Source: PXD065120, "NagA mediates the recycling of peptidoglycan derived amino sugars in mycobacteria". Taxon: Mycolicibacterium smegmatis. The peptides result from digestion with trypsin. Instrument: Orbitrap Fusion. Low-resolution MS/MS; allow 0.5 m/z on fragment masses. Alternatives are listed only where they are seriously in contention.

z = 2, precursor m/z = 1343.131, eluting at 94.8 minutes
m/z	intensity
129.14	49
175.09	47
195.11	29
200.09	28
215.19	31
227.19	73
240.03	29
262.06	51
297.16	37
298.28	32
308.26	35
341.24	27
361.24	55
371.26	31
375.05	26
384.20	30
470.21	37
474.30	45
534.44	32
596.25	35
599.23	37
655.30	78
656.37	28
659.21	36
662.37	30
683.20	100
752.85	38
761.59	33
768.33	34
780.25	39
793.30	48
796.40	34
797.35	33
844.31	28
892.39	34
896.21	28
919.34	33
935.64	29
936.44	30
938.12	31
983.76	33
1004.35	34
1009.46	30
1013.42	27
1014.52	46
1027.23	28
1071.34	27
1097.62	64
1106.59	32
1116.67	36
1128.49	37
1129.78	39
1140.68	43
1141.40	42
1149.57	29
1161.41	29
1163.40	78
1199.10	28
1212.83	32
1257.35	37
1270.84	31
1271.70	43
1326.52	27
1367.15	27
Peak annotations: y(2) +DK = 262.06 | y(3) +V = 361.24 | y(4) +L = 474.30 | y(6) +TW = 761.59 | y(9) +RIV = 1129.78 | y(22)++ = 1257.35 | b(7) = 683.20 | b(8) +L = 796.40 | b(13) = 1326.52 | b(19)++ = 1013.42 | y(1)-H2O = 129.14 | y(16)-H2O++ = 936.44 | b(10)-H2O = 892.39
Call: ATSGDNHLGGDDWDDRIVTWLVDK, 90%
Formula: C116H173N33O41 | Precursor neutral mass: 2684.247 Da